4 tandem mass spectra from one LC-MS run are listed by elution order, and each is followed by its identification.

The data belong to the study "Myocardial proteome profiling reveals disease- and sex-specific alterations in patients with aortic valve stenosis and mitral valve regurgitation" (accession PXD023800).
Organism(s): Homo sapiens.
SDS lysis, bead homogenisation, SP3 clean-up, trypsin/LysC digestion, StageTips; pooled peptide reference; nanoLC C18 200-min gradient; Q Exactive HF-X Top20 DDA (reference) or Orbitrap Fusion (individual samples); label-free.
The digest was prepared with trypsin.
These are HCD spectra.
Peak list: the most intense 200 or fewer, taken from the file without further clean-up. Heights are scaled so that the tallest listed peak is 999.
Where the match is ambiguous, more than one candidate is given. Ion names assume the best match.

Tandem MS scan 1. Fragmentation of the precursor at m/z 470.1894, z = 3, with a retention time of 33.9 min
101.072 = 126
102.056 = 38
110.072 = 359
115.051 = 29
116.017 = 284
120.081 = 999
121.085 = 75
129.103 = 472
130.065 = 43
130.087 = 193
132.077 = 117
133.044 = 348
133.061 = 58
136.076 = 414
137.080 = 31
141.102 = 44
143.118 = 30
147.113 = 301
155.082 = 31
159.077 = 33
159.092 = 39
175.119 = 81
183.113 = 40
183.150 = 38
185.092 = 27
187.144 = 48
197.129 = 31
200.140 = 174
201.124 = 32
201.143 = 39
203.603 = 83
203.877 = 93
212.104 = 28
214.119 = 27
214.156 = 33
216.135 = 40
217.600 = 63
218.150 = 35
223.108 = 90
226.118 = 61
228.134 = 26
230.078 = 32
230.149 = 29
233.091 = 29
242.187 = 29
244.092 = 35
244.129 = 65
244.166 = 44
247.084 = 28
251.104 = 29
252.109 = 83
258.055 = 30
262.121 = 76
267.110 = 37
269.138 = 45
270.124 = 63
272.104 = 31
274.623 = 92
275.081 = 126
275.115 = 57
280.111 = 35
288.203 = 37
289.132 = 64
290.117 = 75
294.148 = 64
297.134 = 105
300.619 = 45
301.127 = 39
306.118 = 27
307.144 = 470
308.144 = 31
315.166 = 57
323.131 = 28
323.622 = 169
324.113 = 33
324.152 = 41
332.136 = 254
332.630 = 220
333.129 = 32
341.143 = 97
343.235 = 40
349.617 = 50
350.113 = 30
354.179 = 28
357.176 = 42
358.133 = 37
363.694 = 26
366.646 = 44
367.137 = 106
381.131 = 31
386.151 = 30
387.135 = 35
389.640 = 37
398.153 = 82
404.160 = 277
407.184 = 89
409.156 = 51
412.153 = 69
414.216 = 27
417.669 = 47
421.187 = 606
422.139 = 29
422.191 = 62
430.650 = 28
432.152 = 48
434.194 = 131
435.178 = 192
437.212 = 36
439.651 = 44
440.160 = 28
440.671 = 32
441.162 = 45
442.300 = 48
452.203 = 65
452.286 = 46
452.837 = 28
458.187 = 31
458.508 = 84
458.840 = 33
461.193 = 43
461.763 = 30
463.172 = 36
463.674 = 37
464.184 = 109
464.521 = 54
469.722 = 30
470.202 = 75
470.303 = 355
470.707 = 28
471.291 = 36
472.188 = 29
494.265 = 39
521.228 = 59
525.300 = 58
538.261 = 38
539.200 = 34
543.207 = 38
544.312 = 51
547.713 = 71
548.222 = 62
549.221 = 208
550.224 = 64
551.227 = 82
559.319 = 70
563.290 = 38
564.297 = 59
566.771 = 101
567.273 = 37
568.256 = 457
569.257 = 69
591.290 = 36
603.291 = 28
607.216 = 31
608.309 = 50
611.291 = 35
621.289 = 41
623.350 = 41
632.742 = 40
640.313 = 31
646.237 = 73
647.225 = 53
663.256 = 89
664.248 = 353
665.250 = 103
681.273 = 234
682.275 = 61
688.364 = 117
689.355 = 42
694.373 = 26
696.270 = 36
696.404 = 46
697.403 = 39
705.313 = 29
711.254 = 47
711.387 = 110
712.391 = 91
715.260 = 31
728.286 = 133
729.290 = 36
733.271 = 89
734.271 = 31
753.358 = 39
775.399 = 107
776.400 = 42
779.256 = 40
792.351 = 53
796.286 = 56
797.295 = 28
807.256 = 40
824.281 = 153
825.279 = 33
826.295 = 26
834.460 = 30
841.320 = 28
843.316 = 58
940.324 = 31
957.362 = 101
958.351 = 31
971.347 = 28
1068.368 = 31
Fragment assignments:
120.081: imm. F
421.187: y3
129.103: y1-H2O
307.144: y2
568.256: y4
110.072: imm. H
664.248: b5-NH3
133.044: imm. C(cam)
147.113: y1
404.160: y3-NH3
332.136: b5-H2O^2+
681.273: b5
332.630: b5-NH3^2+
549.221: b4-NH3
130.087: y1-NH3
435.178: b3-NH3
824.281: b6-NH3
728.286: y5
434.194: b3-H2O
101.072: a1
275.081: int. NC(cam)
464.184: parent-H2O^3+
367.137: int. HND
297.134: b2-H2O
665.250: b5-NH3 M+1
957.362: y7
341.143: b5^2+
274.623: b4-H2O^2+
663.256: b5-H2O
252.109: int. HN
551.227: y4-NH3
262.121: int. FN
290.117: y2-NH3
121.085: imm. F M+1
547.713: y8^2+
569.257: y4 M+1
412.153: b6-H2O^2+
452.203: b3
289.132: y2-H2O
550.224: b4-NH3 M+1
217.600: b3-H2O^2+
422.191: y3 M+1
682.275: b5 M+1
843.316: y6
275.115: b4-NH3^2+
464.521: parent-H2O^3+ M+1
711.254: y5-NH3
159.092: imm. W
543.207: b8-NH3^2+
729.290: y5 M+1
539.200: y8-NH3^2+
825.279: b6-NH3 M+1
333.129: b5-NH3^2+ M+1
230.078: int. ND
308.144: y2 M+1
940.324: y7-NH3
971.347: b7-NH3
826.295: y6-NH3
Shortlist:
1) QWHNDC(cam)FNC(cam)K (99%)
Bond coverage: 8 of 9 | Observed mass: 1407.546 Da

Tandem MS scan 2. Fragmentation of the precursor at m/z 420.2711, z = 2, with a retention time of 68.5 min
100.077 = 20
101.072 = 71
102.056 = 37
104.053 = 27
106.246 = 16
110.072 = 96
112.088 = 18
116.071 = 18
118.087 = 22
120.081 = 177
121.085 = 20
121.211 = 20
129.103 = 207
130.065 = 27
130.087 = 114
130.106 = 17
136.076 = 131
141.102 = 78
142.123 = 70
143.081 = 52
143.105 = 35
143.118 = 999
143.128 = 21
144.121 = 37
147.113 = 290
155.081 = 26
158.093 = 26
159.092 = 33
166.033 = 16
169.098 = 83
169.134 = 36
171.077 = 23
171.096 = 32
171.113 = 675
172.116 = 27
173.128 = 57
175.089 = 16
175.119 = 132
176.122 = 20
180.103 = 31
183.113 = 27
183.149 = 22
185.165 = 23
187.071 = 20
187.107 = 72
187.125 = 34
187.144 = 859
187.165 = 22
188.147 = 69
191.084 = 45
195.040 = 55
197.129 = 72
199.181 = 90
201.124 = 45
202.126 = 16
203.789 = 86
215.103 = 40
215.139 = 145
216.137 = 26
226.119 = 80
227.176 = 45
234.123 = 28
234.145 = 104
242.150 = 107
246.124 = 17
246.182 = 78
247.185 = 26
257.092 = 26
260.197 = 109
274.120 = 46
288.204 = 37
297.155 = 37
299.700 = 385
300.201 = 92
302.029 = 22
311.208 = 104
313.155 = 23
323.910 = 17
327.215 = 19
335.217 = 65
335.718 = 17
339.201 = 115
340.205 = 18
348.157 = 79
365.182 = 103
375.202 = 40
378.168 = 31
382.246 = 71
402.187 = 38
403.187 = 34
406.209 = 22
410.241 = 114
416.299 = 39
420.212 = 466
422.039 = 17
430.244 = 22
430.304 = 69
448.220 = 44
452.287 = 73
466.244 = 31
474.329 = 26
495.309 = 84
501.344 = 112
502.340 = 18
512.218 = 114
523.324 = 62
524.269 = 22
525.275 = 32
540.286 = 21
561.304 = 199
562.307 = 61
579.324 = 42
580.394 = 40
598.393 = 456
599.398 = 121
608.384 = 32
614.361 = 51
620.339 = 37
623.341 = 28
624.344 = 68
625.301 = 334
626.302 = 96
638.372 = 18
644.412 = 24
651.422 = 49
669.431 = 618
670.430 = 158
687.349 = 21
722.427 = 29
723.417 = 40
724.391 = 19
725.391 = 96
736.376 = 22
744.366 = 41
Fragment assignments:
143.118: a2
171.113: b2
669.431: y7
598.393: y6
299.700: y6^2+
147.113: y1
129.103: y1-H2O
670.430: y7 M+1
599.398: y6 M+1
339.201: b4
130.087: y1-NH3
410.241: b5
501.344: y5
260.197: y2
242.150: b3
311.208: a4
300.201: y6^2+ M+1
199.181: int. IL-CO
169.098: int. AP
226.119: int. PAG
141.102: int. AP-CO
452.287: int. PAGIL
382.246: a5
430.304: y4
335.217: y7^2+
227.176: int. IL
297.155: int. APAG
144.121: a2 M+1
172.116: b2 M+1
340.205: b4 M+1
130.106: y1-H2O M+1
335.718: y7^2+ M+1
Shortlist:
1) AVAPAGILK (99%)
Bond coverage: 6 of 8 | Observed mass: 838.528 Da

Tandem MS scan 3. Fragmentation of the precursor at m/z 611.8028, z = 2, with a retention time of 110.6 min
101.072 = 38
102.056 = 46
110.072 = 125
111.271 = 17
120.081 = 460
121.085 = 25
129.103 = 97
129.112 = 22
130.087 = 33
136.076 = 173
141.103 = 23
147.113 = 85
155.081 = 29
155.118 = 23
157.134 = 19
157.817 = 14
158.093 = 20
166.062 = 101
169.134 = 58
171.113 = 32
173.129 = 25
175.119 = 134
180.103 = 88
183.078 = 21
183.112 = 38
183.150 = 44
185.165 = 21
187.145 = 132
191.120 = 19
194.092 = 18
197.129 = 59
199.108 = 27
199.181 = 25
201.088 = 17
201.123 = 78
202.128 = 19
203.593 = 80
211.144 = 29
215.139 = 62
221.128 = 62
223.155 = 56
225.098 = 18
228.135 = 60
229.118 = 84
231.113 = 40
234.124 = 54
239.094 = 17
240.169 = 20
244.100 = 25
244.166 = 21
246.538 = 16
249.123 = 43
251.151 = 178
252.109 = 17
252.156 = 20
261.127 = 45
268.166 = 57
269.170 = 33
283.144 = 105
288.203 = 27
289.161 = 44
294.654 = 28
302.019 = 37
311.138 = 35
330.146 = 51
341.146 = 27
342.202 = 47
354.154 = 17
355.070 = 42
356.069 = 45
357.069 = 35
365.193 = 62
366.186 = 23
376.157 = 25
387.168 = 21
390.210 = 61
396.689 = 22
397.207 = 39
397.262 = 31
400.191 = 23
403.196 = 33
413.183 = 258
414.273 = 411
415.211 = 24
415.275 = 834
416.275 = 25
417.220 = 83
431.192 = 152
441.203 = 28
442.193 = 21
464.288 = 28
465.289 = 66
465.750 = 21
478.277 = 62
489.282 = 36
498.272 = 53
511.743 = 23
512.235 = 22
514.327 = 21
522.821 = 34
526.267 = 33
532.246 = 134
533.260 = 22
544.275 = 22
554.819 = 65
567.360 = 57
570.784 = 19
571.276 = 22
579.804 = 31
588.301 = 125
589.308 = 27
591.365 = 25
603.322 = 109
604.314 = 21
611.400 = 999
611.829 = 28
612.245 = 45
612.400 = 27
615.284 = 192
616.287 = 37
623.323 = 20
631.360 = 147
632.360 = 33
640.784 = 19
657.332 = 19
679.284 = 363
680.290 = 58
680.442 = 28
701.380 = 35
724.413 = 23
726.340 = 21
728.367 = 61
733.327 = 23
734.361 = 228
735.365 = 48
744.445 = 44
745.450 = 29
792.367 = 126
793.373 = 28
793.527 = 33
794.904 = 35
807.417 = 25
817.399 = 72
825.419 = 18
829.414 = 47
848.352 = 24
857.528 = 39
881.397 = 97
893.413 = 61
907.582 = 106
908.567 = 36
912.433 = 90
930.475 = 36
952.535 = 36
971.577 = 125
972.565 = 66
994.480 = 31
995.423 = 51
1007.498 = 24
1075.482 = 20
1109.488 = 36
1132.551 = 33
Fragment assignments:
734.361: y6
175.119: y1
603.322: y5
881.397: y7
229.118: b2
201.123: a2
817.399: y7-CH4SO
390.210: y3
735.365: y6 M+1
342.202: b3
489.282: y4
579.804: parent-CH4SO^2+
994.480: y8
441.203: y7^2+
129.112: imm. R
158.093: y1-NH3
202.128: a2 M+1
Shortlist:
1) LDLM(ox)MNVNTR (90%)
Bond coverage: 7 of 9 | Observed mass: 1221.591 Da

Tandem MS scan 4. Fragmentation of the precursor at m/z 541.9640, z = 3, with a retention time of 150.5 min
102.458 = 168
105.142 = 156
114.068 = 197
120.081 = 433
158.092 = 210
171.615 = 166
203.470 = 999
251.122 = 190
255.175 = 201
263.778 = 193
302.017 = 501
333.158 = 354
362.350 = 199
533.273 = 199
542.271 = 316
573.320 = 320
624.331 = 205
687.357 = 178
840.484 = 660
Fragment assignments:
840.484: y8
120.081: imm. F
333.158: b3
573.320: y5
158.092: a2
533.273: b5
687.357: b7
Shortlist:
1) NAFVTPGPPGIPEVTK (90%)
Bond coverage: 5 of 15 | Observed mass: 1622.870 Da